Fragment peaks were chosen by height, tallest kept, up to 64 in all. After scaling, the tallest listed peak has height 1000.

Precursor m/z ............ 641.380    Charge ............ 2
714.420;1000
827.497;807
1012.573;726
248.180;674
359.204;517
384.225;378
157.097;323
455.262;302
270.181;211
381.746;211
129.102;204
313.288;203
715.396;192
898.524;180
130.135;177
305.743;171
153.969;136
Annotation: 359.204: y3 | 714.420: y6 | 827.497: y7 | 898.524: y8 | 1012.573: y9 | 157.097: b1 | 270.181: b2 | 384.225: b3 | 455.262: b4 | 129.102: a1
Shortlist:
  [Carbamyl]-LINAIELISPR (0.85)
Mods: carbamylation on the N-terminus; Calculated mass: 1280.7452 Da; Share of listed intensity explained: 72%; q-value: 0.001; Organism: Trichoplusia ni; Order not shown by the fragments: E6-I8, S9-R11

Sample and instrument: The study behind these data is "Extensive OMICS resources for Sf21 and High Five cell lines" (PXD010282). The study covers Spodoptera frugiperda and Trichoplusia ni. Conditions of this sample: strain: High Five; material: cells; extract: tryptic peptides, high pH reversed-phase prefractionated; method: MaxQuant Andromeda peak list, HCD FTMS. Digestion enzyme: trypsin. Charge deconvolution was applied to those fragments whose charge was readable.